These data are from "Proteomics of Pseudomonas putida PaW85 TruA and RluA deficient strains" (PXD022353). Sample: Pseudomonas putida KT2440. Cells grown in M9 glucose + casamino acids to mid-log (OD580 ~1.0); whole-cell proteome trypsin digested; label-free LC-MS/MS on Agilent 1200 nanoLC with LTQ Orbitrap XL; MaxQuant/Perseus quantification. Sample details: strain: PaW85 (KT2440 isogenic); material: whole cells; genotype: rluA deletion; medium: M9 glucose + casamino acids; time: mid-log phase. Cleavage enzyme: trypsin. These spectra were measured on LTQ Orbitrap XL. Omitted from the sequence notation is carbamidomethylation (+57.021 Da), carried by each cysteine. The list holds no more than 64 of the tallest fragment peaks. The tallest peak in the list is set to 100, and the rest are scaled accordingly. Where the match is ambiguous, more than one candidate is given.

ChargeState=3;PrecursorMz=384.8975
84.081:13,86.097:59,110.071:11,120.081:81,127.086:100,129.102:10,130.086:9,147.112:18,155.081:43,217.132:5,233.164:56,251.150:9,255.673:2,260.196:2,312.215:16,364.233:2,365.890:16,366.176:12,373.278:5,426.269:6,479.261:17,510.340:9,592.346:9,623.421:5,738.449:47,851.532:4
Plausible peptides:
1) GPFIDLHLLK | very high, 99%
Modifications: none | Molecular formula: C56H89N13O13 | Calculated monoisotopic mass: 1151.6703 Da | Backbone bonds with an ion: 9 of 9 | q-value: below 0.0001 | Precursor neutral mass: 1151.671 Da | Order taken from the database: none
Ion assignments: y1 = 147.11; y2 = 260.20; y3 = 373.28; y4 = 510.34; y4²⁺ = 255.67; y5 = 623.42; y5²⁺ = 312.22; y6 = 738.45; y7 = 851.53; y7²⁺ = 426.27; y9³⁺ = 365.89; b2 = 155.08; y1-H2O = 129.10; y1-NH3 = 130.09; a2 = 127.09; internal LH = 251.15; internal LHL = 364.23; internal DLH = 366.18; internal IDLH = 479.26; Imm-K-NH3 = 84.08; Imm-L/I = 86.10; Imm-H = 110.07; Imm-F = 120.08